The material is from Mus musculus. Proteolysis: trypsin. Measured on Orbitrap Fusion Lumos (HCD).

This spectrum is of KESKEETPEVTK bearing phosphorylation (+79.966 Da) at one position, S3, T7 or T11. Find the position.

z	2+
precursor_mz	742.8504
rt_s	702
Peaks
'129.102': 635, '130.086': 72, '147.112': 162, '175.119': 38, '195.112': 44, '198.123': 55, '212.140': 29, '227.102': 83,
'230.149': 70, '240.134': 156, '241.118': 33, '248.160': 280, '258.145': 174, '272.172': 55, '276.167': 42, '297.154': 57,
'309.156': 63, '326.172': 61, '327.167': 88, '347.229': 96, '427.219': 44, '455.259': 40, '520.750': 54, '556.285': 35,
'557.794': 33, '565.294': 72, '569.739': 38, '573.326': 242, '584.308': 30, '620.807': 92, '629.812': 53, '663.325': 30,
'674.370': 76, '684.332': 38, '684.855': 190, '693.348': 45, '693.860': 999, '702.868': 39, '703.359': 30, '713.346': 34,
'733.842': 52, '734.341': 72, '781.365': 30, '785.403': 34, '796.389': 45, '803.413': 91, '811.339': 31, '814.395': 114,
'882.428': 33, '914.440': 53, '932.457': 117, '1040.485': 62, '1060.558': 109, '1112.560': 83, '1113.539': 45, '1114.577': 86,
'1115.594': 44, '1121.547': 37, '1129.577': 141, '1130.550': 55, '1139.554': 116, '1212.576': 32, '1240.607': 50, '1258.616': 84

ion(s): y7 at 803.413, y8 at 932.457 and y9 at 1060.558 | fits: S3 | does not fit: T7. The site that agrees with y2 at 248.160, y5 at 573.326 and y8 at 932.457 is S3 and not T11. The modified residue is S3: KES[Phospho]KEETPEVTK.

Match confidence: almost certain, 99%
What each peak is:
m/z 129.102: y1-18
m/z 130.086: y1-17
m/z 147.112: y1
m/z 227.102: int. PE
m/z 230.149: a2
m/z 240.134: b2-18
m/z 241.118: b2-17
m/z 248.160: y2
m/z 258.145: b2
m/z 326.172: int. PEV
m/z 327.167: b3-98
m/z 347.229: y3
m/z 427.219: int. TPEV
m/z 455.259: b4-98
m/z 520.750: b9-98^2
m/z 565.294: y10-98^2
m/z 569.739: b9^2
m/z 573.326: y5
m/z 584.308: b5-98
m/z 620.807: b11-98^2
m/z 629.812: y11-98^2
m/z 674.370: y6
m/z 693.860: prec-98^2
m/z 713.346: b6-98
m/z 733.842: prec-18^2
m/z 734.341: prec-17^2
m/z 785.403: y7-18
m/z 803.413: y7
m/z 814.395: b7-98
m/z 914.440: y8-18
m/z 932.457: y8
m/z 1040.485: b9-98
m/z 1060.558: y9
m/z 1129.577: y10-98
m/z 1139.554: b10-98
m/z 1240.607: b11-98
m/z 1258.616: y11-98